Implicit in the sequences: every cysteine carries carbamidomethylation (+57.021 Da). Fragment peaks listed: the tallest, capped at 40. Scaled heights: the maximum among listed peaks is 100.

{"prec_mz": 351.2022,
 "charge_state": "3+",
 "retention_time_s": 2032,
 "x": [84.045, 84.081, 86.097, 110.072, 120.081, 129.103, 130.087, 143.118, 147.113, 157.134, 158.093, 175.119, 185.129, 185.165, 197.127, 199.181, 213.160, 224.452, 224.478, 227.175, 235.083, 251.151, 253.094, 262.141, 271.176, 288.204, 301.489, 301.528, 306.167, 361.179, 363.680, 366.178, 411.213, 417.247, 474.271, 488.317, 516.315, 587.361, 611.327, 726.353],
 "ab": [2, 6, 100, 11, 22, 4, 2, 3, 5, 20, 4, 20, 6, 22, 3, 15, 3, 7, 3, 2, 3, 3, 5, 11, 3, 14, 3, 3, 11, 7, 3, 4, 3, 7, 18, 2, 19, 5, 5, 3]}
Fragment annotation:
imm. L/I 86.097
imm. H 110.072
internal LA-28 157.134
y1-17 158.093
y1 175.119
internal LA 185.129
a2 185.165
b2 213.160
internal HL 251.151
internal DH 253.094
y5(2+) 306.167
y6(2+) 363.680
internal IDH 366.178
y7-18(2+) 411.213
y4 474.271
y5 611.327
y6 726.353
Rank 1: LVIDHLADR (99%)
Theoretical neutral mass: 1050.5822 Da
Intensity explained: 62%
Bond coverage: 5 of 8
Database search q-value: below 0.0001

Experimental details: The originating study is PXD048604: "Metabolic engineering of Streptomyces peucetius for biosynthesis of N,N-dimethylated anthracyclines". The specimen is from Streptomyces peucetius subsp. caesius. Enzyme: trypsin. Spectra were recorded on Q Exactive HF using HCD fragmentation.